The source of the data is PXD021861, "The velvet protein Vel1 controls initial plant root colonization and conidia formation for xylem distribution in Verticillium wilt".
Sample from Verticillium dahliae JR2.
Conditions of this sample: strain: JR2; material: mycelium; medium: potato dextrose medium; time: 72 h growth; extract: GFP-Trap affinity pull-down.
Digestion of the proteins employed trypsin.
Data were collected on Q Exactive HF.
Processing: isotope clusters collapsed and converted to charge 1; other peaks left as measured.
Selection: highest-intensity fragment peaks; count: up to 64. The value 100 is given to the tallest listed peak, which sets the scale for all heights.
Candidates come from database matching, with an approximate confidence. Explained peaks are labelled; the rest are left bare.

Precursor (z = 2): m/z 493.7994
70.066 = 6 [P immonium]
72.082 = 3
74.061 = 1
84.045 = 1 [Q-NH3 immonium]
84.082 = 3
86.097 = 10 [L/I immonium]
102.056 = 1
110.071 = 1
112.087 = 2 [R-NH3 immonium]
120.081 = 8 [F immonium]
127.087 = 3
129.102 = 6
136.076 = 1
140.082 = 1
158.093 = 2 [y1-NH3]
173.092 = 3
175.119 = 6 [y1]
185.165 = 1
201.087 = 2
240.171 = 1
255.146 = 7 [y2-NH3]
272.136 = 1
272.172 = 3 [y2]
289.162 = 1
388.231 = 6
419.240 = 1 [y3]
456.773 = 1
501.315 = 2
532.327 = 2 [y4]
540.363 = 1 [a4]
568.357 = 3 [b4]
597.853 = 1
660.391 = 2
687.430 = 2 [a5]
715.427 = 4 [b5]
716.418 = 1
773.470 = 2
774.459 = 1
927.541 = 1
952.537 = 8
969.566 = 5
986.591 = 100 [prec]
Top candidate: [Carbamidomethyl]-LRQLFPR, 0.65
Neutral mass: 985.584 Da